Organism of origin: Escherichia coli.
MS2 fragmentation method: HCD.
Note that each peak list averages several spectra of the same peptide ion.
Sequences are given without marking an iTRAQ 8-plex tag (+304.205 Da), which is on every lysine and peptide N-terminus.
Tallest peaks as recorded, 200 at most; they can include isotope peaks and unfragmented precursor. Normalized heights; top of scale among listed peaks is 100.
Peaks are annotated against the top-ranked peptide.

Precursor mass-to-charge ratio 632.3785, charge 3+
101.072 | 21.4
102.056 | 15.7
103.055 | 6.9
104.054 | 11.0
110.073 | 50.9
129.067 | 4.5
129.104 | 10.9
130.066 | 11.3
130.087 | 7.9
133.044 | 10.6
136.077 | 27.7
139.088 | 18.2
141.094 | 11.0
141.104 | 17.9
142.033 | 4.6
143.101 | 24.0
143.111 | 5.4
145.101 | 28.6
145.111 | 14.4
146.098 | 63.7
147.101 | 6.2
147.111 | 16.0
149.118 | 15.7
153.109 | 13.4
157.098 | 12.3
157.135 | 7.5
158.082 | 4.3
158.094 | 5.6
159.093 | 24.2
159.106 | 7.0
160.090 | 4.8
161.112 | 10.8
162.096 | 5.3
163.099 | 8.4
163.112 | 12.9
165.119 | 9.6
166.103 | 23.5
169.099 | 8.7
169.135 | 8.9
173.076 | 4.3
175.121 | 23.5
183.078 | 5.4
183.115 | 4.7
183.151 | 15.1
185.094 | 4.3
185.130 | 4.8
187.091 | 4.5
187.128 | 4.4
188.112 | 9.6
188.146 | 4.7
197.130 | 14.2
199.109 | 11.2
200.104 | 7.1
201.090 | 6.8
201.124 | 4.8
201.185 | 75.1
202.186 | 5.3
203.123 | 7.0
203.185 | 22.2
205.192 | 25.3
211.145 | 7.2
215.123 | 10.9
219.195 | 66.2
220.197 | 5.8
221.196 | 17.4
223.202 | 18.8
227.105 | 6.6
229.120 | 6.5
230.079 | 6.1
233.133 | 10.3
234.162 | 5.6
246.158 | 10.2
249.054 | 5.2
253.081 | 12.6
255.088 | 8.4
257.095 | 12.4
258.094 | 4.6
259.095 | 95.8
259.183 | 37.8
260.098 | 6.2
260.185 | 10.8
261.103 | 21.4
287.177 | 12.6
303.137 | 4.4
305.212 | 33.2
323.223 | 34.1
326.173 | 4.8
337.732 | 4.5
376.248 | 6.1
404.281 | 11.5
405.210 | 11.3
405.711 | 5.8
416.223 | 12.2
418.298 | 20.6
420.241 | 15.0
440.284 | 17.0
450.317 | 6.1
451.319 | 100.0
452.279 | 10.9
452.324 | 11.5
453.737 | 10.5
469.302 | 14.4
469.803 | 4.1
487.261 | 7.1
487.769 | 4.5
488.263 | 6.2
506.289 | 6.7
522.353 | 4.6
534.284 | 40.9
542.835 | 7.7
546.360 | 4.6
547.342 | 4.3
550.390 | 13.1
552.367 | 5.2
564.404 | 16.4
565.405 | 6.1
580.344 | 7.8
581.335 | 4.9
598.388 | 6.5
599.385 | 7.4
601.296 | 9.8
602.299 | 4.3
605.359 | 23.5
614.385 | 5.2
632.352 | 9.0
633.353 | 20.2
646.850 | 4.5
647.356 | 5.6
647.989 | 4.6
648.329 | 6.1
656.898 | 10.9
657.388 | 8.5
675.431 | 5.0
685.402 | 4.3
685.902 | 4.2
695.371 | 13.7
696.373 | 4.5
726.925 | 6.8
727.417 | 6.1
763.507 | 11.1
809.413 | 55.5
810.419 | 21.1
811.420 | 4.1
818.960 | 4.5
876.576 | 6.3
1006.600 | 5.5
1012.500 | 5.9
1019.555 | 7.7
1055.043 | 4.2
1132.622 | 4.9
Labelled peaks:
* 451.319 = y1 +K
* 564.404 = y2 +L
* 763.507 = y4 +AQ
* 876.576 = y5 +L
* 452.279 = b1 +F
* 580.344 = b2 +Q
* 695.371 = b3 +D
* 809.413 = b4 +N
* 1019.555 = b6 +PL
* 1132.622 = b7 +L
* 675.431 = y3-NH3
* 101.072 = imm(Q)
* 305.212 = tag ion
* 452.324 = y1 iso1
* 565.405 = y2 iso1
* 696.373 = b3 iso1
* 810.419 = b4 iso1
* 811.420 = b4 iso2
Proposed peptide: FQDNPLLAQLK - very likely
Mods: only the fixed ones | Calculated mass: 1894.1138 Da | Protein match: Exoribonuclease 2 (rnb, P30850)